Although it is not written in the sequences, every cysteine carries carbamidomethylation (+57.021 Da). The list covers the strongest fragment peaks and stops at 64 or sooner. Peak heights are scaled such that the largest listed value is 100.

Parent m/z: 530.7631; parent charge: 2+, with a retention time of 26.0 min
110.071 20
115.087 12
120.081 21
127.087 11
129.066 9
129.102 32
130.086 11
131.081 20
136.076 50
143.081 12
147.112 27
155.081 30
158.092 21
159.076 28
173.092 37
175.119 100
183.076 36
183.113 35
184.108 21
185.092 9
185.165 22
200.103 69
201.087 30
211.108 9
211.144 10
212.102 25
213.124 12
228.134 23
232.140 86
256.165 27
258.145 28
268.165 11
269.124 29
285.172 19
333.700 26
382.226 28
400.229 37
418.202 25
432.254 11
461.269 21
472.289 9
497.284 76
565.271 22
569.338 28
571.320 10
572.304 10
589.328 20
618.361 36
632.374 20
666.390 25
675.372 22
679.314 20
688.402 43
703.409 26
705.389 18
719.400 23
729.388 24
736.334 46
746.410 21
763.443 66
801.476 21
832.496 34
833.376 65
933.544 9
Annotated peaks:
ion	m/z
y1	175.119
y2	232.140
y7	736.334
int. NPG	269.124
y4	418.202
b2	228.134
y5	565.271
y1-NH3	158.092
imm. F	120.081
y6	679.314
b2-NH3	211.108
Candidates, best first: {"INPGNFADGR": 0.99}
PTMs: none | Elemental formula: C45H69N15O15 | Monoisotopic mass: 1059.5098 Da | Backbone bonds with an ion: 7 of 9

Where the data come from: The biological material was derived from Phaeodactylum tricornutum. Recorded for this sample: strain: Pt1 CCMP2561; material: cells; time: 7 days. Digestion of the proteins employed trypsin. The mass spectrometer used was Q Exactive HF, with HCD as the fragmentation method.